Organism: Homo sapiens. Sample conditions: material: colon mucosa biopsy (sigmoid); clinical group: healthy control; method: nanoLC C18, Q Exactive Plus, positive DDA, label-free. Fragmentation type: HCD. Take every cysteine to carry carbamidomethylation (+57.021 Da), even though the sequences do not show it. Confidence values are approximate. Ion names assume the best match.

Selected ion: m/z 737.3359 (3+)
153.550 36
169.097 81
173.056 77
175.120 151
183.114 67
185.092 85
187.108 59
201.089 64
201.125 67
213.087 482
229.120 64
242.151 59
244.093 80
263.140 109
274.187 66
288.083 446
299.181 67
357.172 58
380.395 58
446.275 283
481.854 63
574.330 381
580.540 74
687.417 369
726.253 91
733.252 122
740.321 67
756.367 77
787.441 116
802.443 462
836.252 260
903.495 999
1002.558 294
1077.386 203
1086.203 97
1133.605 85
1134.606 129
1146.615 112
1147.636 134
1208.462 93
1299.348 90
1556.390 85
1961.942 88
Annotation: 175.12 y1+, 274.19 y2+, 446.28 y4+, 574.33 y5+, 687.42 y6+, 802.44 y7+, 903.50 y8+, 1002.56 y9+, 1133.61 y10+, 173.06 b2+, 836.25 b7+, 1077.39 b9+, 1208.46 b10+, 183.11 internal VT-H2O, 201.13 internal VT, 229.12 internal DI, 242.15 internal IQ
Top candidate: GDVCQ[Deamidated]DCIQMVTDIQTAVR, probability 95%
Modified residues: deamidation on Q5 | Chemical formula: C88H148N26O34S3 | Theoretical neutral mass: 2208.9813 Da | Mass error: +2.0 ppm | Bonds covered: 11 of 18 | Protein: Prosaposin (PSAP, P07602) | Location: 195-213 | Taxon: Homo sapiens